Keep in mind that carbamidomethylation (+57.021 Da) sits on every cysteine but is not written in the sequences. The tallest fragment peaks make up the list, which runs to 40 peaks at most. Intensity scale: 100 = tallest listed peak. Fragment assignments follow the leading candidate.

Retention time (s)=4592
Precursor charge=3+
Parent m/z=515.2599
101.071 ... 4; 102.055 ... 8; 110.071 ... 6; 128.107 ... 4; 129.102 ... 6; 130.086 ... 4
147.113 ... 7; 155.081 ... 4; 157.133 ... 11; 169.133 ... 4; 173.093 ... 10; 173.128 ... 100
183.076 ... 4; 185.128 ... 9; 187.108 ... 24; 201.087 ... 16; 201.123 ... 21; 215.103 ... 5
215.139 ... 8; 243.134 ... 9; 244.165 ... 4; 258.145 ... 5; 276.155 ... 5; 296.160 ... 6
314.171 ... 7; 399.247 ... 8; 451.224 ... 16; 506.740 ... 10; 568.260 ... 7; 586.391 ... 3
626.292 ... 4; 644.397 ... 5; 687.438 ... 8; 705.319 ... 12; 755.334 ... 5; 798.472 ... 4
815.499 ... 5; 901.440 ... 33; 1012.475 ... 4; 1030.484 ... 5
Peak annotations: immonium E (102.055), immonium H (110.071), y1-H2O (129.102), y1-NH3 (130.086), y1 (147.113), internal-AL-CO (157.133), internal-EA-CO (173.093), a2 (173.128), internal-EA-H2O (183.076), internal-AL (185.128), internal-EA (201.087), b2 (201.123), internal-LE-CO (215.139), internal-LE (243.134), y2-H2O (258.145), y2 (276.155), internal-LEA-H2O (296.160), internal-LEA (314.171), y7++ (451.224), y8-H2O++ (506.740), y4 (568.260), internal-PVHYE (626.292), y5 (705.319), internal-PVHYEE (755.334), y7 (901.440), y8-H2O (1012.475), y8 (1030.484)
Plausible peptides:
1) SLEALEPVHYEEK: 0.99
Modified residues: none; Calculated mass: 1542.7566 Da; Precursor mass error: +0.8 ppm; Protein: Amine oxidase [flavin-containing] B (MAOB, P27338); Measured neutral mass: 1542.758 Da

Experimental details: The sample was sourced from Homo sapiens. Experimental condition: method: Q Exactive, LC-MS/MS. MS/MS fragmentation: HCD.